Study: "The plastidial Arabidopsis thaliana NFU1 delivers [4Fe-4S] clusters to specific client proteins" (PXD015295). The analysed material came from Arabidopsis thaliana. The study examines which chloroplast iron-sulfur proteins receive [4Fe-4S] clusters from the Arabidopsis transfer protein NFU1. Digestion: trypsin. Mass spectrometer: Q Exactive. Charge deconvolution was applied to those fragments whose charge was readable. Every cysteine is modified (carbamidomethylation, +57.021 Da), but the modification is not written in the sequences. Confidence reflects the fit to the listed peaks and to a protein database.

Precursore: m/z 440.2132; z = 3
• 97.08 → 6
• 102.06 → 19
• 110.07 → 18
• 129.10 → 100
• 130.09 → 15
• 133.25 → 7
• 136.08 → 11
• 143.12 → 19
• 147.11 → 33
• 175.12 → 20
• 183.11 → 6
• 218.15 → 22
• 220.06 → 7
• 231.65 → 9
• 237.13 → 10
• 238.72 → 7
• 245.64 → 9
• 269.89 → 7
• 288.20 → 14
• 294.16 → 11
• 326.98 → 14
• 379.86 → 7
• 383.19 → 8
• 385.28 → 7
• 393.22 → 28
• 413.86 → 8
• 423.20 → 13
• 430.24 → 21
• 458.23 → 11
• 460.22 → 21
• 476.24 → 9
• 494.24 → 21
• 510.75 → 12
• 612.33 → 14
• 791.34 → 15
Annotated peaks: 110.07 imm. H, 175.12 y1, 237.13 b2, 245.64 b5(2+), 294.16 b3, 393.22 b4, 423.20 y3, 430.24 y4-CH4SO, 476.24 y4-H2O, 494.24 y4
What it could be:
1. VHGVPM[Oxidation]STATM[Oxidation]R (firm)
PTMs: oxidation on M6 and oxidation on M11
Chemical formula: C53H91N17O18S2
Precursor error: +0.6 ppm
Cleavages seen: 7 of 11
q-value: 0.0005
Observed mass: 1317.618 Da